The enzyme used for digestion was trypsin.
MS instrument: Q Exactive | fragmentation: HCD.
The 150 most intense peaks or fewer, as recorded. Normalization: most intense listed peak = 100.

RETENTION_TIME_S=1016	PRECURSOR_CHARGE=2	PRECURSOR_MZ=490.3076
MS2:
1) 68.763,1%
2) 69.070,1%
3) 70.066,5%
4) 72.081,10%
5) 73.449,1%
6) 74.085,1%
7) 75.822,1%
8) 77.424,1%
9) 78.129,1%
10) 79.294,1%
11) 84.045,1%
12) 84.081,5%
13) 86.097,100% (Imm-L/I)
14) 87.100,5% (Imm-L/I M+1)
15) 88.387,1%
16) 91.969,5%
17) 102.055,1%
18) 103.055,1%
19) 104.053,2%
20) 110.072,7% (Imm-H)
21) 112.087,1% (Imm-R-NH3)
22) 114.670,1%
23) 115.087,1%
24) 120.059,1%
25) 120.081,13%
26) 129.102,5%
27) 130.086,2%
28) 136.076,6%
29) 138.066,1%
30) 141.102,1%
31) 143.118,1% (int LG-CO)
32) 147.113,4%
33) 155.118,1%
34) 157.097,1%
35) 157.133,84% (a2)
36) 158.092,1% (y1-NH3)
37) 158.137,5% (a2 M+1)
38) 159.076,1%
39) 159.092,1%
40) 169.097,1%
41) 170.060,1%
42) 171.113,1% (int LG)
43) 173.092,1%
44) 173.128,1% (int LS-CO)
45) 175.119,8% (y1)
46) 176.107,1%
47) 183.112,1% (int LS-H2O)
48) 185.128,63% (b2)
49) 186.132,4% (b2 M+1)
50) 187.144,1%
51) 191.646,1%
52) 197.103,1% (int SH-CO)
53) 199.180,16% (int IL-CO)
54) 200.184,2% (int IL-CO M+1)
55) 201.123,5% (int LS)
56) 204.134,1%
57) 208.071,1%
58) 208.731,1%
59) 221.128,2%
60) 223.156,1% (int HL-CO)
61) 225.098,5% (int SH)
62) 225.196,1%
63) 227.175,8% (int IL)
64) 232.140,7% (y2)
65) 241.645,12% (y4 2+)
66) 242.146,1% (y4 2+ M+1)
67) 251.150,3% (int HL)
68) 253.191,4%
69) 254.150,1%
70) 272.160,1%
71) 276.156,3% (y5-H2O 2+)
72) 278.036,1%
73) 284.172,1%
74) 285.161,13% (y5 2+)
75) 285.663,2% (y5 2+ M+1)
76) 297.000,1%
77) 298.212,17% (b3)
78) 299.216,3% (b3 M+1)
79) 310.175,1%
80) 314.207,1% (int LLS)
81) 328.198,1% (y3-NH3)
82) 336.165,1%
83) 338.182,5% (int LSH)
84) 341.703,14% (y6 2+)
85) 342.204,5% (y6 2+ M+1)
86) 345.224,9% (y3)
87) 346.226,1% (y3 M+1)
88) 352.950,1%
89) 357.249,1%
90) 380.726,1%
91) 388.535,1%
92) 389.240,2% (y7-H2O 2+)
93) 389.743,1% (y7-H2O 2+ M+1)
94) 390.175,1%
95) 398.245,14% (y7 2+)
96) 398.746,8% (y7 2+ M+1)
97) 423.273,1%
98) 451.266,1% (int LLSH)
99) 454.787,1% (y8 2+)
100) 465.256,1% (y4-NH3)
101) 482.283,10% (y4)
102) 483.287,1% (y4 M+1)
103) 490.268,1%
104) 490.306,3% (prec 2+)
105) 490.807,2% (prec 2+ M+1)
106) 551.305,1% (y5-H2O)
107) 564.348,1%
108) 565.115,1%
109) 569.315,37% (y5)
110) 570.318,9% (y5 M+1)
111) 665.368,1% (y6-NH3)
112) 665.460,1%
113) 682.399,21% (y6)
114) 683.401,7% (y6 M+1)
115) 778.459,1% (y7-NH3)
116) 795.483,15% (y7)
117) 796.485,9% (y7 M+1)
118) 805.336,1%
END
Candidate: AILLSHLGR (confidence 99%)
PTMs: none | Error: +3.3 ppm | Intensity explained: 86% | Backbone bonds with an ion: 8 of 8 | Neutral mass: 978.601 Da | Order not shown by the fragments: none